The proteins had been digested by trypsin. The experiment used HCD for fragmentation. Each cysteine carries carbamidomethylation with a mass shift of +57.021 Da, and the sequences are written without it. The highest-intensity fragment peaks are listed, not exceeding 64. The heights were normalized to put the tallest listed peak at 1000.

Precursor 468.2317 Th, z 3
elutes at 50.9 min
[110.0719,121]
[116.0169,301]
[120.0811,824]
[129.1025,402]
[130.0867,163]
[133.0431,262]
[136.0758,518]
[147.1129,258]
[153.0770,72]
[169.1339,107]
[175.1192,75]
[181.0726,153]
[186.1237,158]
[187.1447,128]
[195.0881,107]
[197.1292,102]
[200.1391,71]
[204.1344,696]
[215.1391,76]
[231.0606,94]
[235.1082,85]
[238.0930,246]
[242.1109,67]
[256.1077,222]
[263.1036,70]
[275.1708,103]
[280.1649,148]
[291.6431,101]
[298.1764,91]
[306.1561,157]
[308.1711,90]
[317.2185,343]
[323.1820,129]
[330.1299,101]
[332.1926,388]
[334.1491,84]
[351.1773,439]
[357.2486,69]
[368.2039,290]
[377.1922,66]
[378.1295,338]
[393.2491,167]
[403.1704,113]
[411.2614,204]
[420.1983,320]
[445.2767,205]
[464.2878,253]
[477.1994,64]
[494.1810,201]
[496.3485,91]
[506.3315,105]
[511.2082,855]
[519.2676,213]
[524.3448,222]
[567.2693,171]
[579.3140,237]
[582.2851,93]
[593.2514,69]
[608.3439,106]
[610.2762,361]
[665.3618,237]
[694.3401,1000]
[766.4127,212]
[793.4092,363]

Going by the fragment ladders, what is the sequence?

The precursor at m/z 468.2317, charge 3+, has a neutral mass of 1401.673 Da.

y series | from C-terminus | start H2O + H+ (19.018):
y1 147.1129: +128.0951 = K
y2 204.1344: +57.0215 = G
y3 317.2185: +113.0841 = L/I
y4 464.2878: +147.0693 = F
y5 579.3140: +115.0262 = D
y6 694.3401: +115.0261 = D
y7 793.4092: +99.0691 = V
Between the last y ion and the whole peptide (MH+): 609.27 = a gap that this step does not resolve

Series: b; read from: N-terminus; start: a proton (1.007):
b1 181.0726: +180.0653 = H with the terminal +43.01
b2 238.0930: +57.0204 = G
b3 351.1773: +113.0843 = L/I
b4 511.2082: +160.0309 = C(+57.02)
b5 610.2762: +99.0680 = V

The peptide matched here is (carb)-HGICVVDDFLGK; its mass is calculated as 1401.671 Da. The ladders do not distinguish L from I.

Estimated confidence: near certain
Peaks accounted for:
m/z 694.34: y(6)
m/z 511.21: b(4)
m/z 120.08: Imm-F
m/z 204.13: y(2)
m/z 351.18: b(3)
m/z 129.10: y(1)-H2O
m/z 793.41: y(7)
m/z 610.28: b(5)
m/z 317.22: y(3)
m/z 378.13: int DDF
m/z 133.04: Imm-C(cam)
m/z 147.11: y(1)
m/z 464.29: y(4)
m/z 238.09: b(2)
m/z 579.31: y(5)
m/z 256.11: b(4)^2
m/z 130.09: y(1)-NH3
m/z 186.12: y(2)-H2O
m/z 181.07: b(1)
m/z 323.18: a(3)
m/z 110.07: Imm-H
m/z 330.13: int VDD
m/z 231.06: int DD
m/z 582.29: a(5)
m/z 235.11: int DF-CO
m/z 153.08: a(1)
m/z 263.10: int DF
m/z 477.20: int VDDF